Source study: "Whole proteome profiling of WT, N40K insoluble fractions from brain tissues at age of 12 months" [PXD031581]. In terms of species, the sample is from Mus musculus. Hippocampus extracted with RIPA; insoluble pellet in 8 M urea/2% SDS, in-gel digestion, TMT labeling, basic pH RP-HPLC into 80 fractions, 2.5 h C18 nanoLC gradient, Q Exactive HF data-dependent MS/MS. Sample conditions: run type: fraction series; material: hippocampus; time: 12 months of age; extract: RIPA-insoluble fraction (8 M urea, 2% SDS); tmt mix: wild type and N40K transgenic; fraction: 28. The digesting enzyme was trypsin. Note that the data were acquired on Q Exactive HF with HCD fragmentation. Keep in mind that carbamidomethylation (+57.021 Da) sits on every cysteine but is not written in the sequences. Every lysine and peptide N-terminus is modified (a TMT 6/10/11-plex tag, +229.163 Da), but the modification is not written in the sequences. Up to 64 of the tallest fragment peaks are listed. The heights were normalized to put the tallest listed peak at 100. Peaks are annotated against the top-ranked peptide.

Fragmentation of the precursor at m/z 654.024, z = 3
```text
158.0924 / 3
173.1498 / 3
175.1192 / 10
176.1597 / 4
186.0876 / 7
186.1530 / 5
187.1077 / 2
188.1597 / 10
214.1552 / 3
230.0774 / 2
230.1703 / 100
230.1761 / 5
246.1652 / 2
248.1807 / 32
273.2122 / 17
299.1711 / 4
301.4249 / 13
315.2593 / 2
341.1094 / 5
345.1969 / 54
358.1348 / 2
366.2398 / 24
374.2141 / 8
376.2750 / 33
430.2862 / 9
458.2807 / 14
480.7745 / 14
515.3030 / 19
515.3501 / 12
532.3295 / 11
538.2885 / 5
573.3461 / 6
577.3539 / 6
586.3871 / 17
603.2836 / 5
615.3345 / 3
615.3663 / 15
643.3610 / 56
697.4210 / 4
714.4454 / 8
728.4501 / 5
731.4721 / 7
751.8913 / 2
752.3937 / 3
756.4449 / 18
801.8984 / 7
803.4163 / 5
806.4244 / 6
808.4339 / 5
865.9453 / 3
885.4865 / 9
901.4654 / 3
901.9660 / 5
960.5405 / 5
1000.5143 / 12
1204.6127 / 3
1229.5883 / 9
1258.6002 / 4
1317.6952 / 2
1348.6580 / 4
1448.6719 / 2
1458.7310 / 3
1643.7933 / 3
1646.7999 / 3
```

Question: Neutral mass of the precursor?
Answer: Computed: 1959.050 Da. Method: (m/z − 1.00728) × 3.

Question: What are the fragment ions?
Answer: y1 (376.28), y4 (731.47), y4^2+ (366.24), y6 (960.54), y6^2+ (480.77), y7^2+ (538.29), y8 (1204.61), y9 (1317.70), y11^2+ (751.89), y12^2+ (808.43), b1 (345.20), b2 (458.28), b3 (515.30), b4 (643.36), b5 (756.44), b6 (885.49), b7 (1000.51), b9 (1229.59), y2-NH3 (515.35), y3-NH3 (586.39), y4-NH3 (714.45), a2 (430.29), a4 (615.37), a5 (728.45), internal GQ-CO (158.09), internal GQ (186.09), internal DN (230.08), internal LGQ (299.17), internal NDQ (358.13), intact tag (230.17), y11^2+ 13C (752.39)

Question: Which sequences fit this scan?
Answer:
1. DLGQIEDNDQARK	99%

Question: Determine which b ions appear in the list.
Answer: b1, b2, b3, b4, b5, b6, b7 and b9.

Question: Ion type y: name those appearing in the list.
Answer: y1, y4, y6, y7, y8, y9, y11 and y12.

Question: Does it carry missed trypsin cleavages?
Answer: The peptide has 1, after R12.